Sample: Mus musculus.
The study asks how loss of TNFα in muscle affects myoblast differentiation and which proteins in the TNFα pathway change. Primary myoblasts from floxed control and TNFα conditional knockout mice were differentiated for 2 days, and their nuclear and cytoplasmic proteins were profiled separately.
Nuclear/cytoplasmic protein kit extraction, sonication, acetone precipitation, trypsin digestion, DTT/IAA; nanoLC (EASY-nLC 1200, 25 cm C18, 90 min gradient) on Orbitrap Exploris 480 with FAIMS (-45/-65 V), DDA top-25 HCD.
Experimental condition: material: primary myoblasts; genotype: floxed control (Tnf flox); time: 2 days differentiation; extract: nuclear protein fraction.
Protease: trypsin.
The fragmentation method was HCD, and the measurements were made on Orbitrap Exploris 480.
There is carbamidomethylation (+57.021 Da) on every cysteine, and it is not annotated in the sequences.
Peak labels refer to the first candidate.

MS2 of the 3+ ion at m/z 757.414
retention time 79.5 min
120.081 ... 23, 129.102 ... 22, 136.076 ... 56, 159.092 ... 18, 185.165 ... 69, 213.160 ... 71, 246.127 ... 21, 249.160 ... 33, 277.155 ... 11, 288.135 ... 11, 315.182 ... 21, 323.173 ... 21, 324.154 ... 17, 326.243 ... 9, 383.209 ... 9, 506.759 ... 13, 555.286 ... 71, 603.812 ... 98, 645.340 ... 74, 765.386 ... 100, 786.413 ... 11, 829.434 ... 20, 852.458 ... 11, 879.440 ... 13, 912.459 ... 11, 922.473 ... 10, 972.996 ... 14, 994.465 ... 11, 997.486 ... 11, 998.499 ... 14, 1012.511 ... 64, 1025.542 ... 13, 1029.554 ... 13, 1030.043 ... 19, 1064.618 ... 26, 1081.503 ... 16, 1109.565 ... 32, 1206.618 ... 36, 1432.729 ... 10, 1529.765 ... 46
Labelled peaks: y6 (786.41) | y8 (1012.51) | y8^2 (506.76) | y9 (1109.57) | y9^2 (555.29) | y10 (1206.62) | y10^2 (603.81) | y13 (1529.77) | y13^2 (765.39) | y14^2 (829.43) | y15^2 (922.47) | y16^2 (973.00) | b2 (213.16) | b3 (326.24) | b9 (1064.62) | a2 (185.17) | int. TW (288.14) | int. WK (315.18) | int. PPE (324.15) | immonium F (120.08) | immonium Y (136.08) | immonium W (159.09)
Best match: VLLTWKPPEPPPETSFIYR, probability 0.99
PTMs: none
Formula: C110H164N24O28
Share of listed intensity explained: 72%
Bond coverage: 9 of 18
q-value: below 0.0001
Source protein: Obscurin-like protein 1 (Obsl1, D3YYU8)
Location: 534-552
Species: Mus musculus
Likely interfering peptide: YLEQLHQLYSDSFPMELR/3 at m/z 757.04, with b2 (277.16) | y5 (645.34) | y7 (879.44) | b7 (912.46) | y8 (994.47) | b8 (1025.54) | y9 (1081.50)